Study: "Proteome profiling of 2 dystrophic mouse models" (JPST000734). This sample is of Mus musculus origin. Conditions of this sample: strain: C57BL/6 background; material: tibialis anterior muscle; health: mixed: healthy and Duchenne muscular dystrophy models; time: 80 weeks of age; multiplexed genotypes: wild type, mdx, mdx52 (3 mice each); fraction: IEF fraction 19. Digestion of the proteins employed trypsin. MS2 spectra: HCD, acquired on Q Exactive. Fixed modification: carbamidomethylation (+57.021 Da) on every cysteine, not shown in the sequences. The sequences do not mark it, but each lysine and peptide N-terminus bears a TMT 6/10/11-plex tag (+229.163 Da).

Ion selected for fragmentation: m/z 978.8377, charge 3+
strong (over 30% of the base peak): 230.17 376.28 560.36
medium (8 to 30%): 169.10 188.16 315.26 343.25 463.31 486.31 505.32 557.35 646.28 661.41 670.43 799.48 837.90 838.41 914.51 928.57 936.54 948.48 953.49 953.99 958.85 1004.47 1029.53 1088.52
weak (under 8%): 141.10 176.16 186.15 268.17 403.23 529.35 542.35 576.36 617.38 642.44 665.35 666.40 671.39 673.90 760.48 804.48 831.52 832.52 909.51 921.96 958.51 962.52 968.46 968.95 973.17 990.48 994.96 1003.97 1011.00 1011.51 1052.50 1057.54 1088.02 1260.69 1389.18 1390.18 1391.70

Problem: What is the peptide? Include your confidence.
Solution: LE[+14.0157]AIEDDSGRETDSSSAPAVTPSK
Confidence: 90%

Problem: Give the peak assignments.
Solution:
internal AP-CO	141.10
internal AP	169.10
cleaved tag	230.17
internal PAV	268.17
a1	315.26
b1	343.25
y1	376.28
y2	463.31
b2	486.31
a3	529.35
y3-H2O	542.35
b3	557.35
y3	560.36
a4	642.44
y4	661.41
b10^2	665.35
b4	670.43
y5	760.48
b5	799.48
y6	831.52
b13^2	837.90
b13^2 13C	838.41
b6	914.51
y7	928.57
y17^2	953.49
y17^2 13C	953.99
b16^2	968.46
b16^2 13C	968.95
precursor-NH3^3	973.17
b17-H2O^2	994.96
b17^2	1003.97
b17^2 13C	1004.47
y18^2	1011.00
b7	1029.53
b18^2	1052.50
b19^2	1088.02

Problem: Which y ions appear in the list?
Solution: y1, y2, y3, y4, y5, y6, y7, y17 and y18.

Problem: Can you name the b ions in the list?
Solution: b1, b2, b3, b4, b5, b6, b7, b10, b13, b16, b17, b18 and b19.

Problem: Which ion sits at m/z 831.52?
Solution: It is y6 at m/z 831.52: the last 6 residues (AVTPSK), charge 1+.

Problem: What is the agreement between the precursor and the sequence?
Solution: The computed m/z is 978.8363; the error is therefore +1.4 ppm.